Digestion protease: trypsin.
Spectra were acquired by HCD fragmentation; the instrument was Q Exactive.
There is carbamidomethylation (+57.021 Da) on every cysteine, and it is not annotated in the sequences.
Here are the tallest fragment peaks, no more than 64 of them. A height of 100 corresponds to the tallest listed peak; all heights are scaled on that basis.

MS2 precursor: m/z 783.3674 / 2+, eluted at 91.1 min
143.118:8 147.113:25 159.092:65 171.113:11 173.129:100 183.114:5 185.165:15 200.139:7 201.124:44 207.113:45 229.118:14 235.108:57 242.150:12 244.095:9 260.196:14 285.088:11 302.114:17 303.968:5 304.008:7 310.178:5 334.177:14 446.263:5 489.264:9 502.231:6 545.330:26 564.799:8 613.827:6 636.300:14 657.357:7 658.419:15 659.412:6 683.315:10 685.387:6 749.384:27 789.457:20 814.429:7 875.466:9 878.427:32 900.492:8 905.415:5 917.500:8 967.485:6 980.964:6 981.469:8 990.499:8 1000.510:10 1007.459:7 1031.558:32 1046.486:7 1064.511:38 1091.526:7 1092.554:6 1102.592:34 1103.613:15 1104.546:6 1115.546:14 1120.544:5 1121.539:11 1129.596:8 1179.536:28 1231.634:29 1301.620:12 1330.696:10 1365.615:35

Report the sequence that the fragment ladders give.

The precursor has m/z 783.3674 and charge 2+, which gives a neutral mass of 1564.720 Da.

Reading the y ions from the C-terminus, with water plus a proton (19.018) as the start:
y1 147.113: +128.095 = K
y2 260.196: +113.083 = L/I
y4 489.264: +229.068 = perhaps D + N (order unknown)
y5 636.300: +147.036 = M(+15.99)
y6 749.384: +113.084 = L/I
y7 878.427: +129.043 = E
y8 1064.511: +186.084 = W
y9 1179.536: +115.025 = D
y10 1365.615: +186.079 = W
Delta mass, final y ion to intact peptide (MH+): 200.11 = perhaps L/I + S, or T + V (order unknown)

b ions, from the N-terminus, starting at a proton (1.007):
b2 201.124: +200.117 = perhaps L/I + S, or T + V (order unknown)
b4 502.231: +301.107 = perhaps D + W (order unknown)

Reading, N- to C-terminus: <gap 200.117>WDWELM(ox)<gap 229.068>LK (unresolved stretches are given as masses). Each L may be isoleucine.

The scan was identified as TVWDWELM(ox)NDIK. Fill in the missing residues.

TV weighs 200.116, for the gap of 200.117.
ND weighs 229.070, for the gap of 229.068.
Peptide mass: 1564.723 Da (calculated).

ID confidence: 99%
Matched peaks: y1 at 147.11, y2 at 260.20, y4 at 489.26, y5 at 636.30, y6 at 749.38, y7 at 878.43, y8 at 1064.51, y9 at 1179.54, y10 at 1365.62, y10^2+ at 683.32, b2 at 201.12, b4 at 502.23, y6-CH4SO at 685.39, y7-CH4SO at 814.43, y8-CH4SO at 1000.51, y8-H2O at 1046.49, y10-CH4SO at 1301.62, b2-H2O at 183.11, a2 at 173.13, int. DI at 229.12, int. WD at 302.11, imm. W at 159.09